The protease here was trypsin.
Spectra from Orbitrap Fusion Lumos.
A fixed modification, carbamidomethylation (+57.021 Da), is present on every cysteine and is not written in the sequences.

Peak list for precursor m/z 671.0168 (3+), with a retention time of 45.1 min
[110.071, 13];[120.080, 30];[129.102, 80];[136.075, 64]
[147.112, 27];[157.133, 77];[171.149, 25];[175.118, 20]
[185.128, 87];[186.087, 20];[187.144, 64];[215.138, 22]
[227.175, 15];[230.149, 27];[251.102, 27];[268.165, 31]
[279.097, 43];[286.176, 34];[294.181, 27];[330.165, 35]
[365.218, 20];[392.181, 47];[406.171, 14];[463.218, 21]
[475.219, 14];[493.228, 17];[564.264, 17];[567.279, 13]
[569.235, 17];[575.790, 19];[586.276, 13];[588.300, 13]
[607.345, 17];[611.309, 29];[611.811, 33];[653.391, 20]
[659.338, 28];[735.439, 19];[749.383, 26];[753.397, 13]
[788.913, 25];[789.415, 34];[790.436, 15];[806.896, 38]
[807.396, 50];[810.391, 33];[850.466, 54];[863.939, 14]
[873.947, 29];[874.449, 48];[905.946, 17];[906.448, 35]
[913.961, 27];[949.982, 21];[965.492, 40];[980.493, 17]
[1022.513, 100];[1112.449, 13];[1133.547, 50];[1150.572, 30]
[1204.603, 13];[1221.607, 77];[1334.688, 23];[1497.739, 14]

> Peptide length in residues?
A total of 18 residues.

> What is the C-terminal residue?
K, lysine.

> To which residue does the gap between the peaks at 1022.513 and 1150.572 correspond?
Difference 128.059, in line with glutamine (Q) (residue mass 128.059).

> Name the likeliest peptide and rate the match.
- IATIDYLAQGN[+0.9840]DKLEAFK 99%

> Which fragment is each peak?
F immonium = 120.080, y1-H2O = 129.102, Y immonium = 136.075, y1 = 147.112, a2 = 157.133, b2 = 185.128, int. QG = 186.087, int. TI-CO = 187.144, int. TI = 215.138, int. DY-CO = 251.102, b3-H2O = 268.165, int. DY = 279.097, b3 = 286.176, y2 = 294.181, int. TID = 330.165, y3 = 365.218, int. IDY = 392.181, int. DYLA = 463.218, int. TIDY = 493.228, y10-NH3++ = 567.279, y10++ = 575.790, y5 = 607.345, y11++ = 611.309, y11++ 13C = 611.811, b6-H2O = 659.338, y6 = 735.439, y13++ = 749.383, b7 = 790.436, y14++ = 806.896, y14++ 13C = 807.396, y7 = 850.466, y16++ = 913.961, y8 = 965.492, y9 = 1022.513, y10-NH3 = 1133.547, y10 = 1150.572, y11 = 1221.607, y12 = 1334.688

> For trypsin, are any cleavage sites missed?
1 in total, after K13.

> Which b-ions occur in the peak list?
b2, b3 and b7.

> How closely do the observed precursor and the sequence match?
From the calculated m/z, 671.0176, an error of -1.2 ppm follows.